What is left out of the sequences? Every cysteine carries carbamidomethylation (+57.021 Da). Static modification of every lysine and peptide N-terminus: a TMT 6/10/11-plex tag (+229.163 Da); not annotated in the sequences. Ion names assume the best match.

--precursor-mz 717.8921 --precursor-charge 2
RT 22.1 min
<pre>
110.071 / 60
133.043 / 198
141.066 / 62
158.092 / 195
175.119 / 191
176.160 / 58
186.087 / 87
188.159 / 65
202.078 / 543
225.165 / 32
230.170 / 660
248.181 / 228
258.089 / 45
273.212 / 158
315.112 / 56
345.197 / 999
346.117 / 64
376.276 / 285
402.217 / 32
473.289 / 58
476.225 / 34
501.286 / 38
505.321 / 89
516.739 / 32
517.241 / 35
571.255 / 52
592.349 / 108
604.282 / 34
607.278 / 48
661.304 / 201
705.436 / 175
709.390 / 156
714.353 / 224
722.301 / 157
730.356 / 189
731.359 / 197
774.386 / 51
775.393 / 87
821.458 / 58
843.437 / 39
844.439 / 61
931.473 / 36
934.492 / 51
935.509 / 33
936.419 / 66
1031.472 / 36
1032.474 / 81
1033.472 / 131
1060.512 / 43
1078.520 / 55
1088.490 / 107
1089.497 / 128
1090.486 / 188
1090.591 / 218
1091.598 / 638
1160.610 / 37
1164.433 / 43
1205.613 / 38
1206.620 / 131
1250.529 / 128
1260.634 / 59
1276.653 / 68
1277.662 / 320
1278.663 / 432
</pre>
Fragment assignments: 376.276 y1; 505.321 y2; 592.349 y3; 705.436 y4; 934.492 y6; 1090.591 y8; 345.197 b1; 402.217 b2; 501.286 b3; 730.356 b5; 843.437 b6; 473.289 a3; 709.390 p-NH3++; 230.170 intact tag
Proposed peptide: N[Deamidated]GVNDLSEK, almost certain
Mods: deamidation on N1; Backbone bonds with an ion: 7 of 8; Order not fixed by the main ion series: N4-D5

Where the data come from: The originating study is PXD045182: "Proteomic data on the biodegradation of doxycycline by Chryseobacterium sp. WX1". Organism(s): Chryseobacterium sp. P567. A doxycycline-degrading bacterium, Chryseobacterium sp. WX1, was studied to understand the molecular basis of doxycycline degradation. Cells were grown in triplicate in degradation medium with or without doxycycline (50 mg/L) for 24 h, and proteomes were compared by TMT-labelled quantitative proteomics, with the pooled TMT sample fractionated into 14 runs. Sample details: strain: WX1; material: cells; time: 24 h; medium: doxycycline degradation medium. The digestion used trypsin. Spectra were recorded on Orbitrap Exploris 480 using HCD fragmentation.